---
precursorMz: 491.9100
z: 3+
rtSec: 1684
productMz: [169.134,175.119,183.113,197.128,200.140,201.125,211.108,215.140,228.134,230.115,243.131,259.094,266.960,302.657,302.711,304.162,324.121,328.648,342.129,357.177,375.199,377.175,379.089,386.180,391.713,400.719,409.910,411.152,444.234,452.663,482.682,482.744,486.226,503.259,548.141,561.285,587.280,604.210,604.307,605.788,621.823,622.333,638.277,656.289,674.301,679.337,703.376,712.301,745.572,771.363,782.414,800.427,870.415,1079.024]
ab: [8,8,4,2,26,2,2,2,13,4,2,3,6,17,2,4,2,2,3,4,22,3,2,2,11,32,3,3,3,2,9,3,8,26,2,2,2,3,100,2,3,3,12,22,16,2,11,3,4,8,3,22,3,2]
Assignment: NLEETSPVTQAER (probable, 90%)
Elemental formula: C60H100N18O25
Monoisotopic mass: 1472.7107 Da
Cleavages seen: 11 of 12
Order not fixed by the main ion series: N1-L2
Peaks accounted for: 169.134 [int(PV-CO)]; 175.119 [y1+]; 183.113 [int(VT-H2O)]; 197.128 [int(PV)]; 200.140 [a2+]; 201.125 [int(VT)]; 211.108 [b2-NH3+]; 228.134 [b2+]; 230.115 [int(TQ)]; 243.131 [y4-H2O++]; 259.094 [int(EE)]; 302.657 [y5++]; 304.162 [y2+]; 357.177 [b3+]; 375.199 [y3+]; 391.713 [y7-H2O++]; 400.719 [y7++]; 444.234 [y8++]; 486.226 [b4+]; 503.259 [y4+]; 587.280 [y5-NH3+]; 604.307 [y5+]; 656.289 [b6-H2O+]; 674.301 [b6+]; 703.376 [y6+]; 782.414 [y7-H2O+]; 800.427 [y7+]; 870.415 [b8+]

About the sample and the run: Species sampled: Homo sapiens. Protein digestion was performed with trypsin. Ion dissociation was performed by HCD.